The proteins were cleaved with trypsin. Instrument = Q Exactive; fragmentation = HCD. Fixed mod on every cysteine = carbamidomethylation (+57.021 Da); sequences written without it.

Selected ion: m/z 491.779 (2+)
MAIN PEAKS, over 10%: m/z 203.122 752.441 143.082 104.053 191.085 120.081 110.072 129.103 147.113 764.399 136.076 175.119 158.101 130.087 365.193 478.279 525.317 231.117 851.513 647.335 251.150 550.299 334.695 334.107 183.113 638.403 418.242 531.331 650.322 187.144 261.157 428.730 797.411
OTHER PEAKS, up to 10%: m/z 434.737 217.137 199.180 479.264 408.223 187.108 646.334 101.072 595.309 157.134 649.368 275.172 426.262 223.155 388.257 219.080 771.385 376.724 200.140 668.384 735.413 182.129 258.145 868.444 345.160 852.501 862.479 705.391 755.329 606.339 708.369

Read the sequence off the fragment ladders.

The 2+ precursor ion, m/z 491.779, has neutral mass 981.543 Da.

Stepping through the y ions from the C-terminus, beginning from water plus a proton (19.018):
y1 147.113: +128.095 = K
y2 275.172: +128.059 = Q
y3 388.257: +113.085 = L/I
y4 525.317: +137.060 = H
y5 638.403: +113.086 = L/I
y6 752.441: +114.038 = N
y7 851.513: +99.072 = V
From the last y ion up to MH+: 131.04 = M

b fragments, read from the N-terminus, starting with one proton (1.007):
b2 231.117: +230.110 = possibly E + T, or M + V
b3 345.160: +114.043 = N
b5 595.309: +250.149 = possibly H + L/I
Gap from the last b ion to MH+ - H2O: 369.23 = an open gap

Match = MVNLHIQK, mass (calc.) = 981.543 Da. The ladders do not distinguish L from I.

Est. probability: 99%
Fragment assignments: y1 at 147.113 | y2 at 275.172 | y3 at 388.257 | y4 at 525.317 | y5 at 638.403 | y6 at 752.441 | y6²⁺ at 376.724 | y7 at 851.513 | y7²⁺ at 426.262 | b2 at 231.117 | b3 at 345.160 | b5 at 595.309 | y1-H2O at 129.103 | y1-NH3 at 130.087 | y2-NH3 at 258.145 | y6-NH3 at 735.413 | a2 at 203.122 | internal NLH at 365.193 | internal NLHI at 478.279 | imm Q at 101.072 | imm M at 104.053 | imm H at 110.072